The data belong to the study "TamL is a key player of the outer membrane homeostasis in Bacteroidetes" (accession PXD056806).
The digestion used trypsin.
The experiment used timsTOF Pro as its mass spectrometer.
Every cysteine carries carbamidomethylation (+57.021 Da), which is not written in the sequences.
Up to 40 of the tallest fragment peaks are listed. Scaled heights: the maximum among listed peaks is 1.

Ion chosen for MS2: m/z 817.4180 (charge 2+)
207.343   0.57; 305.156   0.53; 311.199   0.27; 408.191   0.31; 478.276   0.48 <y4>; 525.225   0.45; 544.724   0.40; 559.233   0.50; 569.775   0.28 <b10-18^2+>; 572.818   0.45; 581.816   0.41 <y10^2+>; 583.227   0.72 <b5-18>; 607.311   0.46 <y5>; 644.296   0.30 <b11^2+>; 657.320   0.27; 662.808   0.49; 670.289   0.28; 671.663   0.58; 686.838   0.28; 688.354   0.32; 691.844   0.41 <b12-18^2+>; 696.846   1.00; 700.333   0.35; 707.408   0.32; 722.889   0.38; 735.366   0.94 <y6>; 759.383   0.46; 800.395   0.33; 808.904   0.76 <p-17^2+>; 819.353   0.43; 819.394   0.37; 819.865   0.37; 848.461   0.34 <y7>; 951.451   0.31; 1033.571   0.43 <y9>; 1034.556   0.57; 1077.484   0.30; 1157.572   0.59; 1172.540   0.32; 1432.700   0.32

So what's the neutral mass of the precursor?
1632.821 Da, which is the difference m/z − 1.00728 multiplied by 2.

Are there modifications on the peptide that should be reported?
No modification to report.

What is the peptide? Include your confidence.
ELNDEGKIQEMISK
Estimated confidence: very likely, 90%

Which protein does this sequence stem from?
Hypothetical lipoprotein (Fjoh_4673, A5FAT9), residues 82 to 95.

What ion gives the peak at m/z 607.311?
m/z 607.311: y5, the last 5 residues (EMISK), charge 1+.